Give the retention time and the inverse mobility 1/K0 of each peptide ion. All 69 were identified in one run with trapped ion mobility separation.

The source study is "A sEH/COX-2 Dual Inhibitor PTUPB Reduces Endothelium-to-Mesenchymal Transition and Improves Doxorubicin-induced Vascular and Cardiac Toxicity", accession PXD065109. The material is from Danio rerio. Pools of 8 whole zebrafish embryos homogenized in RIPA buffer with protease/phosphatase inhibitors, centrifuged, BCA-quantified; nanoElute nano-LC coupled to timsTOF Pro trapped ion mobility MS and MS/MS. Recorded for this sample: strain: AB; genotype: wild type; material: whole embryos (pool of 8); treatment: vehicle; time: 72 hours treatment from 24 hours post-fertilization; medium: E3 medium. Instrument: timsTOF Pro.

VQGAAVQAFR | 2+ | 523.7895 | 56.9 min | 0.814
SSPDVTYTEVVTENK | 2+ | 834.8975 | 52.5 min | 1.051
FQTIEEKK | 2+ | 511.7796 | 21.6 min | 0.821
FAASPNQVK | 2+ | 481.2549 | 51.9 min | 0.774
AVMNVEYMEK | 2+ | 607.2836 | 61.0 min | 0.912
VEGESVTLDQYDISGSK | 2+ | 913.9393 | 53.4 min | 1.062
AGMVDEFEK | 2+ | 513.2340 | 58.1 min | 0.807
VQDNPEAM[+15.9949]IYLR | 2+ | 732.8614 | 60.5 min | 1.008
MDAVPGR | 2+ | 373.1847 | 21.8 min | 0.713
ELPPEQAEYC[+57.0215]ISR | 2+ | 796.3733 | 53.2 min | 0.994
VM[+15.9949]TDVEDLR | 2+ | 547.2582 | 52.2 min | 0.844
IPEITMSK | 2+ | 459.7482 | 62.2 min | 0.783
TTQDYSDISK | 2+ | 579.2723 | 22.4 min | 0.849
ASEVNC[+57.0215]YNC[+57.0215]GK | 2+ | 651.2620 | 19.9 min | 0.870
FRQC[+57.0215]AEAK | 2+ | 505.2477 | 16.1 min | 0.825
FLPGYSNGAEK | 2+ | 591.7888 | 57.7 min | 0.865
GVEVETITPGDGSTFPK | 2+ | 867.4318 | 61.3 min | 1.065
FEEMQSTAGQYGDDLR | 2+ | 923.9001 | 53.9 min | 1.082
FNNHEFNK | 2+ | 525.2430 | 21.1 min | 0.819
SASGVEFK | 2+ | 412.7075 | 23.7 min | 0.723
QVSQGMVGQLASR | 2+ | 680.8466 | 56.0 min | 0.932
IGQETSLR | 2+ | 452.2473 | 22.6 min | 0.775
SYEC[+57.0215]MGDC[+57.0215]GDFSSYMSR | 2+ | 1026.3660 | 58.1 min | 1.095
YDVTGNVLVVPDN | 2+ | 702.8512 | 51.0 min | 0.948
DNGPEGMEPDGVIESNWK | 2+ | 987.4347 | 58.5 min | 1.090
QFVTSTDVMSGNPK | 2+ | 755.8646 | 55.7 min | 0.980
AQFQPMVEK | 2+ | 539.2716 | 55.7 min | 0.822
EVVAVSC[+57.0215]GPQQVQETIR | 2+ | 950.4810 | 54.5 min | 1.112
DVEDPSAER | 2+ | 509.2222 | 19.6 min | 0.787
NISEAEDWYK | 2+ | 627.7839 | 61.0 min | 0.889
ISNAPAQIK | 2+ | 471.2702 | 51.8 min | 0.756
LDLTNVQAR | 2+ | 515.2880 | 56.3 min | 0.820
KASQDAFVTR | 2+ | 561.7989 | 22.3 min | 0.835
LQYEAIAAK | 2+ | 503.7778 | 54.8 min | 0.833
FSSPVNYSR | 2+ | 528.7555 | 53.6 min | 0.823
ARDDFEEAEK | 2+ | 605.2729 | 20.9 min | 0.885
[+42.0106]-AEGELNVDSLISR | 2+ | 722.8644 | 56.5 min | 1.011
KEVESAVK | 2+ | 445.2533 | 15.4 min | 0.762
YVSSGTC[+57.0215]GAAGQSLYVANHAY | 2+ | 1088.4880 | 57.6 min | 1.172
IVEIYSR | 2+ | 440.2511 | 59.1 min | 0.784
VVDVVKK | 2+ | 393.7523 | 19.9 min | 0.725
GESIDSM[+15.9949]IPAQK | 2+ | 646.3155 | 49.8 min | 0.899
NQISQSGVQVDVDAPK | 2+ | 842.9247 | 51.9 min | 1.030
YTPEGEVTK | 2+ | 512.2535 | 49.5 min | 0.810
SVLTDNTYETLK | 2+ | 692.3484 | 61.2 min | 0.942
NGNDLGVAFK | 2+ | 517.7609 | 61.4 min | 0.808
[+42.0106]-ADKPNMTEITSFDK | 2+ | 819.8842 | 61.6 min | 1.030
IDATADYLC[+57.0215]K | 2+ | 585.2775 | 53.2 min | 0.875
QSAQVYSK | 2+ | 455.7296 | 17.4 min | 0.770
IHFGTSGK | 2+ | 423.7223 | 22.6 min | 0.763
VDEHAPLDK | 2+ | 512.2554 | 21.3 min | 0.834
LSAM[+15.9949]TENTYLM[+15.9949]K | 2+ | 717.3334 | 52.1 min | 0.958
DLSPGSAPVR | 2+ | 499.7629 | 50.8 min | 0.780
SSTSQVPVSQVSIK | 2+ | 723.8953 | 52.8 min | 0.947
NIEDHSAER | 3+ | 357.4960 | 16.6 min | 0.696
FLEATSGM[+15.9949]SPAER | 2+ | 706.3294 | 53.1 min | 0.932
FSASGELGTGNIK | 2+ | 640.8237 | 56.1 min | 0.905
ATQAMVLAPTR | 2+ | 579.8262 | 58.9 min | 0.860
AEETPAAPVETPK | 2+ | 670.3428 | 49.8 min | 0.955
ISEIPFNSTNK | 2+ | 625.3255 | 59.5 min | 0.893
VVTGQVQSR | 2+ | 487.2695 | 19.0 min | 0.786
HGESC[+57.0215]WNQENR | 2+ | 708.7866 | 19.6 min | 0.905
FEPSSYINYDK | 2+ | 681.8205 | 58.5 min | 0.910
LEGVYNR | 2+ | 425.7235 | 23.3 min | 0.759
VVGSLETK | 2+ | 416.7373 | 22.6 min | 0.753
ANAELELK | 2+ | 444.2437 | 53.9 min | 0.772
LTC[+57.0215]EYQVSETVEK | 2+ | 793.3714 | 51.9 min | 1.010
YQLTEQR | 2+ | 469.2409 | 23.3 min | 0.790
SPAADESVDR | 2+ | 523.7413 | 18.9 min | 0.796